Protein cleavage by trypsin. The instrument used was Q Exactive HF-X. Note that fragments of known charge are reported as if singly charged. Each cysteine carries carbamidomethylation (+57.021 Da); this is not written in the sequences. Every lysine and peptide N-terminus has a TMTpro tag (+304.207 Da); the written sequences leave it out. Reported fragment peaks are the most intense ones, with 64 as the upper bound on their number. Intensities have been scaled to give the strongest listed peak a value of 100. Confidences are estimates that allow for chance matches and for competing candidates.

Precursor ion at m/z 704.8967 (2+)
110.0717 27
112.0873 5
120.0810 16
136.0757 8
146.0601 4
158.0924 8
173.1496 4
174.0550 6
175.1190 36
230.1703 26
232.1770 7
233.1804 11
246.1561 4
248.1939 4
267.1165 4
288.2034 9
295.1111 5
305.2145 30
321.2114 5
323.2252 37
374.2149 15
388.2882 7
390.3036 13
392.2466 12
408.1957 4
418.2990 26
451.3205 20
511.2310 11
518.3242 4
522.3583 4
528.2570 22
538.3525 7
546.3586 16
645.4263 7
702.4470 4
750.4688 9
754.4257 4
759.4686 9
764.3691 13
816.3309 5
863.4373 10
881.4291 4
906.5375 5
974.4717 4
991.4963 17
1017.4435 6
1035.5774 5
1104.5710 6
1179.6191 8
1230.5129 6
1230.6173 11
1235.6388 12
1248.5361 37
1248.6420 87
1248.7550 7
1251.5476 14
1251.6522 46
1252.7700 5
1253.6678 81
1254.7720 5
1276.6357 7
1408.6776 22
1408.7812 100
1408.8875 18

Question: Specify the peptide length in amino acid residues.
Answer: Peptide length = 10 residues.

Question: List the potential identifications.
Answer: LQVGGFEQAR
Assignment confidence: confident

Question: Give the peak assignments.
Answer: 112.09 [immonium R-NH3], 120.08 [immonium F], 158.09 [y1-NH3], 175.12 [y1], 246.16 [y2], 305.21 [tag ion], 374.21 [y3], 390.30 [a1], 418.30 [b1], 546.36 [b2], 645.43 [b3], 702.45 [b4], 759.47 [b5], 764.37 [y7], 863.44 [y8], 906.54 [b6], 974.47 [y9-NH3], 991.50 [y9], 1035.58 [b7], 1408.78 [precursor]